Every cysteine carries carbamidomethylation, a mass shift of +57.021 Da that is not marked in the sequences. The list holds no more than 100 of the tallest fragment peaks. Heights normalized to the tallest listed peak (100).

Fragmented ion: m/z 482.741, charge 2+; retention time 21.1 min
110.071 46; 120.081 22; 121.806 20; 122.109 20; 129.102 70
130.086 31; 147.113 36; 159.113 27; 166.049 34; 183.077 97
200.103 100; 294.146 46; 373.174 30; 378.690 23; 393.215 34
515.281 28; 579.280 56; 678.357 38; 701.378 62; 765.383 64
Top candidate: AQSVADVM[Oxidation]K
Estimated probability: 0.99
Runners-up: none
Elemental formula: C39H69N11O15S
Theoretical neutral mass: 963.4695 Da
Backbone bonds with an ion: 6 of 8
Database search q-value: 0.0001
Measured neutral mass: 963.467 Da
Assigned peaks: 200.103 b2; 183.077 b2-NH3; 129.102 y1-H2O; 765.383 y7; 701.378 y7-CH4SO; 579.280 y5; 294.146 y2; 678.357 y6; 147.113 y1; 393.215 y3; 130.086 y1-NH3; 373.174 int(SVAD); 515.281 y5-CH4SO

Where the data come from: The sample originates from Cupriavidus metallidurans CH34. The sample: medium: Tris-buffered mineral salt medium with sodium gluconate. The digestion used trypsin. Fragmentation was carried out by HCD, with Orbitrap Exploris 480 as the instrument.